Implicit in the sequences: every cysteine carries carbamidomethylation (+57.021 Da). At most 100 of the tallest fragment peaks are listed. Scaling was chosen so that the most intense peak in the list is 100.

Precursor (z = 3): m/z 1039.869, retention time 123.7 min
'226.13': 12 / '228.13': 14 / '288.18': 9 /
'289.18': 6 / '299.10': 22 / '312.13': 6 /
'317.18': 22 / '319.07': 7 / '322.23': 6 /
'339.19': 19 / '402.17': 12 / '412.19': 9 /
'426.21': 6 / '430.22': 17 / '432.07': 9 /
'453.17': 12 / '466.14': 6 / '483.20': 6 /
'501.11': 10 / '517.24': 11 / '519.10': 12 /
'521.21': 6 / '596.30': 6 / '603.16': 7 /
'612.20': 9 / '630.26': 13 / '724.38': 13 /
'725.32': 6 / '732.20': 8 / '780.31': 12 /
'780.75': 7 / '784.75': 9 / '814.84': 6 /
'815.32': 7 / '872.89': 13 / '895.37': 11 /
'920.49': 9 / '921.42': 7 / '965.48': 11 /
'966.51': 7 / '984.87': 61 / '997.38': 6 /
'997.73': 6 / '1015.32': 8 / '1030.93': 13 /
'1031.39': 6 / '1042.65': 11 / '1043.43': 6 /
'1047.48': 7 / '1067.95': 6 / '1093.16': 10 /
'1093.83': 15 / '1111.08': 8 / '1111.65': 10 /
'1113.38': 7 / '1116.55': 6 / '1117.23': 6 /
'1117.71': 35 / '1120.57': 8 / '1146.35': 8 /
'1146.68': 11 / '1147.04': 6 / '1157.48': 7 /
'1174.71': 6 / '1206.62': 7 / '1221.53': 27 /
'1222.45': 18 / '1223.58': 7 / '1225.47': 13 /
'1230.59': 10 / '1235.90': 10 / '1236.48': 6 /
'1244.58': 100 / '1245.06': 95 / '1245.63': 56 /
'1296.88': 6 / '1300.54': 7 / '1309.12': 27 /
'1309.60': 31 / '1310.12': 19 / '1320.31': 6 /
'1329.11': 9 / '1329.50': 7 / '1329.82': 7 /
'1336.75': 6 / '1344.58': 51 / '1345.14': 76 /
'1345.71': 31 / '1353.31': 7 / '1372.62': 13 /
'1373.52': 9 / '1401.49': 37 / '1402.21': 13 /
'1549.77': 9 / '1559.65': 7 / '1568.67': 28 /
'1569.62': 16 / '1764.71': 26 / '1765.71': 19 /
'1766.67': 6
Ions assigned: 603.16: y5 | 732.20: y6 +E | 895.37: y7 +Y | 1225.47: y10 +GCI | 1372.62: y11 +F | 1568.67: y13 +PV | 784.75: y13²⁺ | 1764.71: y15 +PV | 1111.08: y19²⁺ | 1146.68: y20²⁺ +A | 1244.58: y22²⁺ +PV | 1309.60: y23²⁺ +E | 1345.14: y24²⁺ +A | 1401.49: y25²⁺ +I | 317.18: b4 | 430.22: b5 +I | 501.11: b6 +A | 630.26: b7 +E | 1549.77: b16 | 228.13: b3-H2O | 299.10: b4-H2O | 412.19: b5-H2O | 483.20: b6-H2O | 612.20: b7-H2O | 814.84: b17-H2O²⁺ | 402.17: a5 | 1373.52: y11 13C | 1569.62: y13 13C | 1765.71: y15 13C
Candidate peptides:
1) GSTAIAEPVASLQKPVPVFGCIYEAQQEK (prob. 99%)
Modifications: only the fixed ones
Monoisotopic mass: 3116.5852 Da
Bonds covered: 13 of 28
Order not shown by the fragments: G1-A4, P8-V9, S11-K14, P15-V16, P17-V18, G20-I22, A25-K29

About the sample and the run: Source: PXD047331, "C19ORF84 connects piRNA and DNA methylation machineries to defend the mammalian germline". The biological material was derived from Mus musculus. The digesting enzyme was trypsin. Which instrument and fragmentation? Orbitrap Fusion Lumos and HCD. Fragment m/z values are accurate only to about 0.5.